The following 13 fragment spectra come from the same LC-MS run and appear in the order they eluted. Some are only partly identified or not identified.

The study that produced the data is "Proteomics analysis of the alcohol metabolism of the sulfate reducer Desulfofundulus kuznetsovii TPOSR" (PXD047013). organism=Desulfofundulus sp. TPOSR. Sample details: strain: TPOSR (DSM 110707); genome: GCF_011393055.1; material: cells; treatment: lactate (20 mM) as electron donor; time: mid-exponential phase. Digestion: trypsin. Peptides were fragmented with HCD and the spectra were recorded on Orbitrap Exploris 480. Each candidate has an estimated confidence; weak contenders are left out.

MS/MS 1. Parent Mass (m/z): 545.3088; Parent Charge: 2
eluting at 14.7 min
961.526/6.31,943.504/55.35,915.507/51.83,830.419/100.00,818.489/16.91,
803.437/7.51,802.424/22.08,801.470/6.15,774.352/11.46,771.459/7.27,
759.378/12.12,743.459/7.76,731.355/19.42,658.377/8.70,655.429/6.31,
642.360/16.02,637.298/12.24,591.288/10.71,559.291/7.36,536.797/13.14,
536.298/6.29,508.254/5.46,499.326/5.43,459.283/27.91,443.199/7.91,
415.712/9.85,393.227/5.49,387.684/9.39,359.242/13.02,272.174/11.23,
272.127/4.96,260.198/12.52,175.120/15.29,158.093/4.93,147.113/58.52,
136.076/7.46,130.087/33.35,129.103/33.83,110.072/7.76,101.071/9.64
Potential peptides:
1) GDVYRPAAIK (0.99)
Formula: C49H80N14O14
Intensity explained: 72%
Measured neutral mass: 1088.603 Da
Order taken from the database: G1-D2, P6-A7
Ions assigned: {"129.103": "y1-18", "130.087": "y1-17", "136.076": "Y immonium", "147.113": "y1", "260.198": "y2", "272.127": "b3", "415.712": "b8(2+)", "459.283": "y8(2+)", "499.326": "y5", "536.298": "parent-18(2+)", "536.797": "parent-17(2+)", "591.288": "b5", "655.429": "y6", "759.378": "b7", "801.470": "y7-17", "802.424": "a8", "818.489": "y7", "830.419": "b8", "915.507": "a9", "943.504": "b9"}

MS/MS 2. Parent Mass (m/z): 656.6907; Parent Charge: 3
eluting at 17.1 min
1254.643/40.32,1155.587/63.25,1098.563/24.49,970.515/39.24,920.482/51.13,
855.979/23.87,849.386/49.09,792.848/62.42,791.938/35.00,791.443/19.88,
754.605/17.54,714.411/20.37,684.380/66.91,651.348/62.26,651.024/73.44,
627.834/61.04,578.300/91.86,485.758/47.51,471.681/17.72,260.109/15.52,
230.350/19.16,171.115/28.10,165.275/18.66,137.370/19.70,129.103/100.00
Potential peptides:
1) KEETIIVGGAGSQD(-h2o)KINAR (0.20)
2) KEETIIVGGAGS(-h2o)QDKINAR (0.20)
Too few site-determining ions to place the modification firmly.
Measured neutral mass: 1967.050 Da
Ions assigned for the leading candidate: {"485.758": "y9(2+)", "578.300": "y12(2+)", "627.834": "y13(2+)", "651.024": "parent-17(3+)", "684.380": "y14(2+)", "714.411": "b6", "791.443": "y16(2+)", "791.938": "y16(2+) iso1", "920.482": "y18(2+)", "970.515": "y9", "1098.563": "y11", "1155.587": "y12", "1254.643": "y13"}

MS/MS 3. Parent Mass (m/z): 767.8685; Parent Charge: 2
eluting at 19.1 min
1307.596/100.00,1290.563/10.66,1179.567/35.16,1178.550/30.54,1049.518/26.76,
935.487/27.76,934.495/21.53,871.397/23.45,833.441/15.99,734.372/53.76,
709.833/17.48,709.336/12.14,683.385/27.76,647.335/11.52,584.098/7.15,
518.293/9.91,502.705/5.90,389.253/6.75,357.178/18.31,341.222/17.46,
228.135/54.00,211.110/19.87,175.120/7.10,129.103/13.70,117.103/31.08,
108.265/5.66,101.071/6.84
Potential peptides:
1) VQEEDTVSEE(me)SLR (0.45)
2) VQEEDTVSEESLR(me) (0.05)
Too few site-determining ions to place the modification firmly.
Measured neutral mass: 1533.722 Da
Ions assigned for the leading candidate: {"101.071": "Q immonium", "175.120": "y1", "211.110": "b2-17", "228.135": "b2", "357.178": "b3", "518.293": "y4", "647.335": "y5", "709.336": "y12-18(2+)", "709.833": "y12-18(2+) iso1", "734.372": "y6", "833.441": "y7", "934.495": "y8", "1049.518": "y9", "1178.550": "y10", "1290.563": "y11-17", "1307.596": "y11"}

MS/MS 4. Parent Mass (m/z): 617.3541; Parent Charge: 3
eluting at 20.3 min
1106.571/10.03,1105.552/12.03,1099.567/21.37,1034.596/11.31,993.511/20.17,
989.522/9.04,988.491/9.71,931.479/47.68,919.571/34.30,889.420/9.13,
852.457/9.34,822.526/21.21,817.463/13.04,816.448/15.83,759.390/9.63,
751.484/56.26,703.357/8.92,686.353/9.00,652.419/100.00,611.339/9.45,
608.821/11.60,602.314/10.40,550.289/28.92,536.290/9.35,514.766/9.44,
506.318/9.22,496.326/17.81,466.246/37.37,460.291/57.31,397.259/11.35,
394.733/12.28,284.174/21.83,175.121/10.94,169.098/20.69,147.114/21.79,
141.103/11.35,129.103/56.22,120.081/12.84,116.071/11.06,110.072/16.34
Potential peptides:
1) RTKEDAIDPAVGVVLHK as its M+2 isotope (0.99)
Formula: C81H138N24O25
Intensity explained: 55%
Measured neutral mass: 1849.040 Da (M+2 peak)
Order taken from the database: R1-I7, G12-V13
Ions assigned: {"110.072": "H immonium", "129.103": "y1-18", "141.103": "internal PA-28", "147.114": "y1", "169.098": "internal PA", "284.174": "y2", "397.259": "y3", "460.291": "y9(2+)", "496.326": "y4", "652.419": "y6", "751.484": "y7", "822.526": "y8", "919.571": "y9", "1034.596": "y10"}

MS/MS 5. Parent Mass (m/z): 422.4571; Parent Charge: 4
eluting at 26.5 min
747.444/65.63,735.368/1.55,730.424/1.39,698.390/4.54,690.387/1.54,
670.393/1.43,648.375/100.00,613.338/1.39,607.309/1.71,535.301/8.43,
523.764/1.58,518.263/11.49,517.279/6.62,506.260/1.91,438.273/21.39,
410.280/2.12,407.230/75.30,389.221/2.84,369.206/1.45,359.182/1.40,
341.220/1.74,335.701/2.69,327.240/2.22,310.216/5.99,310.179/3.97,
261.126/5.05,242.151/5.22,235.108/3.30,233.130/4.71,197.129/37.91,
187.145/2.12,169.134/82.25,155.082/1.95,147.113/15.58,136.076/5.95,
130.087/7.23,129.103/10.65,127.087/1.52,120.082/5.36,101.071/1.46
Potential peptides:
1) DFFNVDTIQTHHGR (0.70)
Measured neutral mass: 1685.799 Da
Ions assigned: {"101.071": "Q immonium", "120.082": "F immonium", "235.108": "a2", "359.182": "y6-18(2+)", "369.206": "y3", "506.260": "y4", "523.764": "y9-18(2+)", "607.309": "y5", "735.368": "y6"}

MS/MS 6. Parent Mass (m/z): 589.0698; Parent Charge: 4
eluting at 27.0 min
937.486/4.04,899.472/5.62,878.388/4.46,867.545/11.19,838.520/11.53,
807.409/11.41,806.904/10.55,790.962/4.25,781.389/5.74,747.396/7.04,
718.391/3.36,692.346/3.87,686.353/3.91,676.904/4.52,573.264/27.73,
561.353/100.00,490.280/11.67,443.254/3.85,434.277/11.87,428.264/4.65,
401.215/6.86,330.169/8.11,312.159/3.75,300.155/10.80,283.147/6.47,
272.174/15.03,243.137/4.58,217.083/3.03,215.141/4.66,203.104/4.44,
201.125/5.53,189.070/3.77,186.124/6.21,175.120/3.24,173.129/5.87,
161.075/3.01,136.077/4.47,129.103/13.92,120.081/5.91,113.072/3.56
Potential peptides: unidentified
Measured neutral mass: 2352.250 Da

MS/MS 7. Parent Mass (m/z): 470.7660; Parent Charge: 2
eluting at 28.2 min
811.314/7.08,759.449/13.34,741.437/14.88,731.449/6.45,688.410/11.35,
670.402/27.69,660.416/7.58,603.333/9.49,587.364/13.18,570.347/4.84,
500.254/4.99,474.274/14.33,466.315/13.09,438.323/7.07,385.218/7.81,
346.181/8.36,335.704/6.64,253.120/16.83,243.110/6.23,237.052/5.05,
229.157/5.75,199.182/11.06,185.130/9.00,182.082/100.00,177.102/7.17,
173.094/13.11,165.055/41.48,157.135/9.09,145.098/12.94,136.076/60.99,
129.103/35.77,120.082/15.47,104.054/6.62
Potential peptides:
1) KITMLTAY (0.99)
Formula: C43H73N9O12S
Intensity explained: 63%
Measured neutral mass: 939.517 Da
Order taken from the database: K1-M4
Ions assigned: {"104.054": "M immonium", "136.076": "Y immonium", "145.098": "internal TA-28", "173.094": "internal TA", "182.082": "y1", "253.120": "y2", "335.704": "b6-18(2+)", "346.181": "internal ITM", "474.274": "b4", "587.364": "b5", "660.416": "a6", "670.402": "b6-18", "688.410": "b6", "731.449": "a7", "741.437": "b7-18", "759.449": "b7"}

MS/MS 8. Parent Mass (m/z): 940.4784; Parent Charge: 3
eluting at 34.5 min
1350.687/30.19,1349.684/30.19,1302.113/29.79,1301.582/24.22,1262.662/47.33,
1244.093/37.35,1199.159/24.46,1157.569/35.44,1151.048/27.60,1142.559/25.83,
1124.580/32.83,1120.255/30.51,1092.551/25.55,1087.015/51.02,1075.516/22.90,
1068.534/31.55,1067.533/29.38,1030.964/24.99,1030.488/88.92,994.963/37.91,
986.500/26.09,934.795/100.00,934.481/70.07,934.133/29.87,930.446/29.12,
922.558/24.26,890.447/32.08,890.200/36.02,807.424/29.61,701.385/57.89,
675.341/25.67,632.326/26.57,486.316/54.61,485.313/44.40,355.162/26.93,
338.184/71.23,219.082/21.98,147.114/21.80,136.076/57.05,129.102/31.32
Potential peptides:
1) QEGAHAQATVVYTISPVHDLEYYVK as its M+1 isotope (0.60)
Measured neutral mass: 2818.413 Da (M+1 peak)
Ions assigned: {"129.102": "y1-18", "136.076": "Y immonium", "147.114": "y1", "675.341": "y11(2+)", "934.133": "parent-18(3+)", "934.481": "parent-17(3+)", "1075.516": "b11-17", "1092.551": "b11", "1262.662": "y10", "1349.684": "y11", "1350.687": "y11 iso1"}

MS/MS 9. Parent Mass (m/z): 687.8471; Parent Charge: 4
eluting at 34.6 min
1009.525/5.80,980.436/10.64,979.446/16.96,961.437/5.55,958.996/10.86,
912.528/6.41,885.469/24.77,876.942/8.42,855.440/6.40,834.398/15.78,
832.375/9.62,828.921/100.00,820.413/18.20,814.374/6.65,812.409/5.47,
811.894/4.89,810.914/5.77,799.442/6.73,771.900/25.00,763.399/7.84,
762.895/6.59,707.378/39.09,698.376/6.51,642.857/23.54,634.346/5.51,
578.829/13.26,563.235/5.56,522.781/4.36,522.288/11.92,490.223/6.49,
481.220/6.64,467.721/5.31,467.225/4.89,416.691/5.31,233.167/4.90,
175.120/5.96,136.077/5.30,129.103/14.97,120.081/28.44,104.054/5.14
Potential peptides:
1) M(ox)KC(pam)E(me)PAAFINEEQINGLLEEGRR (0.20)
2) M(ox)K(me)C(pam)EPAAFINEEQINGLLEEGRR (0.15)
Too few site-determining ions to place the modification firmly.
Measured neutral mass: 2747.359 Da
Ions assigned for the leading candidate: {"104.054": "M immonium", "120.081": "F immonium", "175.120": "y1", "416.691": "b7(2+)", "481.220": "b8-18(2+)", "490.223": "b8(2+)", "522.288": "y9(2+)", "578.829": "y10(2+)", "634.346": "y11-17(2+)", "642.857": "y11(2+)", "698.376": "y12-18(2+)", "707.378": "y12(2+)", "762.895": "y13-18(2+)", "763.399": "y13-17(2+)", "771.900": "y13(2+)", "814.374": "b7-18", "820.413": "y14-17(2+)", "828.921": "y14(2+)", "832.375": "b7", "876.942": "y15-17(2+)", "885.469": "y15(2+)", "958.996": "y16(2+)", "961.437": "b8-18", "979.446": "b8"}

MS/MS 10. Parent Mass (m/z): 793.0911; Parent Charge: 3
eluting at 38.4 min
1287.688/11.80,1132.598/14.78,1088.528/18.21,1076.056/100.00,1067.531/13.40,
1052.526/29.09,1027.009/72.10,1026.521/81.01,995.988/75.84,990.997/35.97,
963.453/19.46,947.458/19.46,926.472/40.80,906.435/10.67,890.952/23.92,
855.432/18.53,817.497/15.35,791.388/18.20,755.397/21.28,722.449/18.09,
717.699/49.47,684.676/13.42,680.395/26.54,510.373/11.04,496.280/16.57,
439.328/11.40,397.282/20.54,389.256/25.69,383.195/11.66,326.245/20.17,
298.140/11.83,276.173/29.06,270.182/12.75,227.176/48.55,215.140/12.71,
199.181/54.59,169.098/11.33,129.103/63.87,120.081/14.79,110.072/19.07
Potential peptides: unknown
Measured neutral mass: 2376.251 Da

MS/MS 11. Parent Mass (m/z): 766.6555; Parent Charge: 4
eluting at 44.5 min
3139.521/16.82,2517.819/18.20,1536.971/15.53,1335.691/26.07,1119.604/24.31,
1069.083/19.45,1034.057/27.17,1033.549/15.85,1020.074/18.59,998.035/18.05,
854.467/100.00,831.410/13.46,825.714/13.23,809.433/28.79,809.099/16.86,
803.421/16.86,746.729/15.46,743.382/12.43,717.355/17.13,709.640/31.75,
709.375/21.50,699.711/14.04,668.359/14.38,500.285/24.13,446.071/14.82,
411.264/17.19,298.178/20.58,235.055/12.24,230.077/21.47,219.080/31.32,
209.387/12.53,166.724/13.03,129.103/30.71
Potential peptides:
1) NDPSLLWTAAGMVPFKPYFTGAAKPEVR (0.90)
Formula: C143H215N35O38S
Intensity explained: 48%
Measured neutral mass: 3062.593 Da
Order taken from the database: N1-D2, P3-W7, G11-V13, P14-K16, P17-K24, P25-R28
Ions assigned: {"230.077": "b2", "298.178": "internal PSL", "411.264": "internal PSLL", "500.285": "y4", "668.359": "y12(2+)", "746.729": "y21(3+)", "854.467": "y15(2+)", "998.035": "y18(2+)", "1033.549": "y19(2+)", "1034.057": "y19(2+) iso1", "1069.083": "y20(2+)", "1119.604": "y21(2+)", "1335.691": "y12"}

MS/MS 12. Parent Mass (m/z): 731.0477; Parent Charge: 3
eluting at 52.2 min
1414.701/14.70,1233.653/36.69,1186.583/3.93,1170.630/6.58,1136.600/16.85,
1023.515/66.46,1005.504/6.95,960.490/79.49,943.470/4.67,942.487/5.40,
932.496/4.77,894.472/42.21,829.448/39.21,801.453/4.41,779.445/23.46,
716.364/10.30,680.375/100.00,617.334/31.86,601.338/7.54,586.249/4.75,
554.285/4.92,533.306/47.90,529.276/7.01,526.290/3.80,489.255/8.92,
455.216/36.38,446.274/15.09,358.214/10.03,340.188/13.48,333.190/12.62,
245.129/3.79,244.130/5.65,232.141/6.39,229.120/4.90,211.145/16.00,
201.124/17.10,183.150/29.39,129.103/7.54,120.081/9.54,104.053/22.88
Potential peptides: none found
Measured neutral mass: 2190.121 Da

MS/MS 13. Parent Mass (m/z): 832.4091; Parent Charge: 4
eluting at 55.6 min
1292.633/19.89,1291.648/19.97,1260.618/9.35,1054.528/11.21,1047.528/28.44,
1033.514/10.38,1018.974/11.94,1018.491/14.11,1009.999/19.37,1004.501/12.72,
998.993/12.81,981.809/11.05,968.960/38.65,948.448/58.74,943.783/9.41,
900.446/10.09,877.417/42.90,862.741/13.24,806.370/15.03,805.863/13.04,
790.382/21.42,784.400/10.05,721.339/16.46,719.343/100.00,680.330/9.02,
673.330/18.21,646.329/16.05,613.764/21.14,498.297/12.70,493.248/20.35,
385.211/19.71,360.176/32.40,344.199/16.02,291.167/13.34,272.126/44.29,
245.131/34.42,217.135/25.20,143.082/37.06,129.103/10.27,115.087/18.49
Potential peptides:
1) AAELLMLMAEDLGVDTPKVPFVASAPEAMSGK and a calcium ion in place of two protons (+37.947 Da), position not fixed by the fragments (0.40)
Measured neutral mass: 3325.607 Da
Ions assigned: {"115.087": "a2", "129.103": "y1-18", "143.082": "b2", "217.135": "internal PF-28", "245.131": "internal PF", "272.126": "b3", "291.167": "y3", "344.199": "internal VPF", "360.176": "y7(2+)", "385.211": "b4", "493.248": "y5", "498.297": "b5", "646.329": "y13(2+)", "719.343": "y7", "790.382": "y8", "877.417": "y9", "943.783": "y27(3+)", "948.448": "y10", "968.960": "b18(2+)", "1009.999": "b19-17(2+)", "1018.491": "b19(2+)", "1047.528": "y11", "1260.618": "b24-17(2+)", "1291.648": "y13"}